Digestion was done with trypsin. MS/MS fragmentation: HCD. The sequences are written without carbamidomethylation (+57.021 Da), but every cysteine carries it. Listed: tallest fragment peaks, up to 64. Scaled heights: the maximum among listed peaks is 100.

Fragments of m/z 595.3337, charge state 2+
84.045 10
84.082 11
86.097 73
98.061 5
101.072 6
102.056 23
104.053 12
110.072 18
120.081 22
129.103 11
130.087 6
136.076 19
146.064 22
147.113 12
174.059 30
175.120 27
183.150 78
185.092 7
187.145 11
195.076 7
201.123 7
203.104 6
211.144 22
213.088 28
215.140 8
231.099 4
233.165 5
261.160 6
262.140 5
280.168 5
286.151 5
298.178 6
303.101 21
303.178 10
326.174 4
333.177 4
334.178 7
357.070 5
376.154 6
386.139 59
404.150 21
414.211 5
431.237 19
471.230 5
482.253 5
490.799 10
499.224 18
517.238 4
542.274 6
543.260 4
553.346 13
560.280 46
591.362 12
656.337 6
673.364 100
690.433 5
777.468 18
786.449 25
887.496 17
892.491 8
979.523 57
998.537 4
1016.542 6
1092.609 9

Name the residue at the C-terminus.
R (arginine).

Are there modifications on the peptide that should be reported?
No, nothing to report.

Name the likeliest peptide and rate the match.
PISDSVGVFLR (0.99)

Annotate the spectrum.
175.120  y1+
591.362  y5+
690.433  y6+
777.468  y7+
892.491  y8+
979.523  y9+
1092.609  y10+
211.144  b2+
298.178  b3+
280.168  b3-H2O+
183.150  a2+
86.097  Imm-L/I
120.081  Imm-F

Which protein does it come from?
Calcium uniporter protein, mitochondrial (MCU, Q8NE86), residues 103 to 113.

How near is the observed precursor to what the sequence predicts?
The calculated m/z comes out at 595.3324, for an error of +2.2 ppm.